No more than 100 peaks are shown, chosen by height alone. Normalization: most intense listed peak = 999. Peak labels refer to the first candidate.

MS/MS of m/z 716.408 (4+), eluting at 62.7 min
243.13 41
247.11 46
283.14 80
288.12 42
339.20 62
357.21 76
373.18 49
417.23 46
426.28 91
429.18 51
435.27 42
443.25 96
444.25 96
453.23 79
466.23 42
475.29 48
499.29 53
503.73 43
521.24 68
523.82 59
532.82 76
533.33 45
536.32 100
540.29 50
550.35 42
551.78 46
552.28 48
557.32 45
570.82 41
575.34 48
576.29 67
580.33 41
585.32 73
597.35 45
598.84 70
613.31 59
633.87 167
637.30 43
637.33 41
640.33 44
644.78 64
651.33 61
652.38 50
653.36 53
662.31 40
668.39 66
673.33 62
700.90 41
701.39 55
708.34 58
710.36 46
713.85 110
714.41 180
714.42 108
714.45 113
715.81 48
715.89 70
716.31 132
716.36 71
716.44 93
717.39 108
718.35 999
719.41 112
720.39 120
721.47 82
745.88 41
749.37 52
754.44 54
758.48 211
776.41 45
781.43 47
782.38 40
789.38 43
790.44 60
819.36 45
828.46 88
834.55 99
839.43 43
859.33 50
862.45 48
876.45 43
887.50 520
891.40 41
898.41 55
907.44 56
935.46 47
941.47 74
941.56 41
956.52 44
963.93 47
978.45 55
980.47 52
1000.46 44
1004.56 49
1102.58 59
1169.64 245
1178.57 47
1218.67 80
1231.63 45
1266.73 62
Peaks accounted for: {"523.82": "b10-H2O 2+", "532.82": "b10 2+", "585.32": "y11 2+", "633.87": "b12 2+", "721.47": "b7", "790.44": "y7", "834.55": "b8", "887.50": "y8", "1169.64": "y11", "1266.73": "b12"}
Proposed peptides:
* ILRPGLAITEMAVSQLPGQPSAVWTVK, probability 90%
Modifications: none
Formula: C130H216N34O36S
Intensity explained: 18%
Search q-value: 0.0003
Measured neutral mass: 2861.603 Da

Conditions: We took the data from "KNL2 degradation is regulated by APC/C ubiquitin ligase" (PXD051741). The sample was sourced from Arabidopsis thaliana. The sample: extract: IgG bead affinity purification, in-gel tryptic digest. Proteolysis was carried out with trypsin. The instrument used was maXis.